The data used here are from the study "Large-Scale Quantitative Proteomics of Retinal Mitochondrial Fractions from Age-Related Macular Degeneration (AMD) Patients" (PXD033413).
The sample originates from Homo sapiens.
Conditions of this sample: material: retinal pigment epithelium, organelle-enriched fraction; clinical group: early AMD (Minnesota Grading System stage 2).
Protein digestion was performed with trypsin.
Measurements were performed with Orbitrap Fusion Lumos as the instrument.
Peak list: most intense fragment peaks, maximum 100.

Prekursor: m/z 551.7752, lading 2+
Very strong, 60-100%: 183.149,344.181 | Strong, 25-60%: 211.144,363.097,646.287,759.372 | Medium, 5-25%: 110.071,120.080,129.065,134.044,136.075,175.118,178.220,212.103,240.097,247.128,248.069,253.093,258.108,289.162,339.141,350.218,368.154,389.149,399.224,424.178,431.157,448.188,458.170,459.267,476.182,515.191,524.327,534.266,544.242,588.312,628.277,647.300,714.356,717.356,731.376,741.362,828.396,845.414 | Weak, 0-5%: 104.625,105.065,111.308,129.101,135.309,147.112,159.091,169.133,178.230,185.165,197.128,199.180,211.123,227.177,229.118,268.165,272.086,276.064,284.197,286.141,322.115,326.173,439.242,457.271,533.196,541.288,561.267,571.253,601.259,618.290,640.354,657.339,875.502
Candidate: SC[Carbamidomethyl]DLLGLPID (0.99)
Molecular formula: C47H79N11O17S | Precursor mass error: -1.6 ppm | Intensity explained: 42% | Bond coverage: 7 of 9 | Precursor neutral mass: 1101.536 Da | Cleavage: one end was not made by the enzyme | Order not shown by the fragments: S1-C2, L5-G6
Fragment assignments:
134.044,y1
247.128,y2
344.181,y3
457.271,y4
248.069,b2
363.097,b3
476.182,b4
646.287,b6
759.372,b7
229.118,y2-H2O
326.173,y3-H2O
458.170,b4-H2O
571.253,b5-H2O
628.277,b6-H2O
741.362,b7-H2O
448.188,a4
618.290,a6
731.376,a7
268.165,int. GLP
284.197,int. LLG
389.149,int. C[Carbamidomethyl]DL
399.224,int. DLLG